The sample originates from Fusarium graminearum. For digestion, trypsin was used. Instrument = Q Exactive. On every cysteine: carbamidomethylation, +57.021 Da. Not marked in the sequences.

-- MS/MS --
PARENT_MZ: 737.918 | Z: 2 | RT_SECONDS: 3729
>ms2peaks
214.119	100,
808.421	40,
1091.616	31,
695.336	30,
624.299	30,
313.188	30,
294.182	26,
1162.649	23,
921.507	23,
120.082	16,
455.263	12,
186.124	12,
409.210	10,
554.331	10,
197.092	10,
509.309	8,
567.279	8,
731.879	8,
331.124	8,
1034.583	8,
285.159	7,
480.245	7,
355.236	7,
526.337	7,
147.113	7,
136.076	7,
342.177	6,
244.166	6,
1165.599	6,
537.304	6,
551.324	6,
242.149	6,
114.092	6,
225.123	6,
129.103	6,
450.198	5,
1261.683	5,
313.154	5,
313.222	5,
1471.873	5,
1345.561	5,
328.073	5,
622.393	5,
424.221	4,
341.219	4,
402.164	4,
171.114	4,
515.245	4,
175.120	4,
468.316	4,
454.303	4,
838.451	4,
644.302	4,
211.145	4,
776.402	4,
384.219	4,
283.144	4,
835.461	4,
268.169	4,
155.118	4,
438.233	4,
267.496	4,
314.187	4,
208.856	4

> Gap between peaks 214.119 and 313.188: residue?
The residue matching the gap of 99.069 is valine (V), residue mass 99.068.

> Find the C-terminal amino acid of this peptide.
That is lysine (K).

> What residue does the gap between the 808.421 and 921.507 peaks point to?
The interval measures 113.086 and matches leucine or isoleucine (L/I), residue mass 113.084.

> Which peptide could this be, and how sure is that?
VNVAGLILAGSADFK
Estimated probability: 99%
Next best: none close

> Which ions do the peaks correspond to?
y1 at 147.113 | y2 at 294.182 | y3 at 409.210 | y4 at 480.245 | y5 at 567.279 | y6 at 624.299 | y7 at 695.336 | y8 at 808.421 | y9 at 921.507 | y10 at 1034.583 | y11 at 1091.616 | y12 at 1162.649 | b2 at 214.119 | b3 at 313.188 | b6 at 554.331 | y1-H2O at 129.103 | b2-NH3 at 197.092 | b5-NH3 at 424.221 | b6-NH3 at 537.304 | a2 at 186.124 | a6 at 526.337 | int. VA at 171.114 | int. AGL at 242.149 | int. GSAD at 331.124 | int. VAGL at 341.219 | int. NVAG at 342.177 | int. AGLI at 355.236 | F immonium at 120.082

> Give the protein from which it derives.
eRF1/Pelota-like N-terminal domain-containing protein (FUG_LOCUS245063, A0A4E9E874, Gibberella zeae), residues 220 to 234.

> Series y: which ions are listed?
y1, y2, y3, y4, y5, y6, y7, y8, y9, y10, y11 and y12.

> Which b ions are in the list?
b2, b3 and b6.

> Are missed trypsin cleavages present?
There are none.